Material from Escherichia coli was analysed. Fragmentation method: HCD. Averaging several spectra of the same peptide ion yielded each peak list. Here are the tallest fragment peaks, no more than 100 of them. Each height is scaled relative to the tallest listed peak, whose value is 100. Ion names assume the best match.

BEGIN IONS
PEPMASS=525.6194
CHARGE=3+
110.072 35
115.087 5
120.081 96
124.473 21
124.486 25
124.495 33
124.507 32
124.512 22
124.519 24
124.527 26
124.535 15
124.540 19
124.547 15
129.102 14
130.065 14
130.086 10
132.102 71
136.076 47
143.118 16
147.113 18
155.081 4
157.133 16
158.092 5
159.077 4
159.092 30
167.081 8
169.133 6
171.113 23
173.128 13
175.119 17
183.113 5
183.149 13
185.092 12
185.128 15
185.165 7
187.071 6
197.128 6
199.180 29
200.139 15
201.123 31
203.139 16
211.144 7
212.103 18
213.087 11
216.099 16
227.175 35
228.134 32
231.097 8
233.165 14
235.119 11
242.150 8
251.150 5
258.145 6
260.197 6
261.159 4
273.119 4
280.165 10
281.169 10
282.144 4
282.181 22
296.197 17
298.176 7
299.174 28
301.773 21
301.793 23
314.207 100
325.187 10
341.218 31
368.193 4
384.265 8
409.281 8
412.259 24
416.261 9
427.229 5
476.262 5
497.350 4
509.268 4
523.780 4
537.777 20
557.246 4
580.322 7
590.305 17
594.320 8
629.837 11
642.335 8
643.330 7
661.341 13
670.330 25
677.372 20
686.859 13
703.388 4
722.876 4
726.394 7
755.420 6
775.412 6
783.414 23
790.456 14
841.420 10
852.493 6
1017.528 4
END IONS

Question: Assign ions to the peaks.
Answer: y1 132.102; y2 203.139; b2 171.113; b3 258.145; b6 670.330; b7 783.414; b9 1017.528; b9(2+) 509.268; b10(2+) 537.777; b11(2+) 594.320; b12(2+) 629.837; b13(2+) 686.859; y2-H2O 185.128; y3-H2O 299.174; y8-NH3 775.412; y14-NH3(2+) 722.876; b4-H2O 368.193; a2 143.118; a6 642.335; a7 755.420; internal GLA 242.150; internal GSQ 273.119; internal PHGLA 476.262; internal PHGLAN 590.305; Imm-H 110.072; Imm-F 120.081

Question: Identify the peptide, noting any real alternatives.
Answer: LGSQFHIPHGLANAL (very strong)

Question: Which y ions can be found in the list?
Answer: y1 and y2.

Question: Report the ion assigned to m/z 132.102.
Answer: m/z 132.102 is assigned as y1, that is, the last residue (L), charge 1+.

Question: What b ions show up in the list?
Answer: b2, b3, b6, b7, b9, b10, b11, b12 and b13.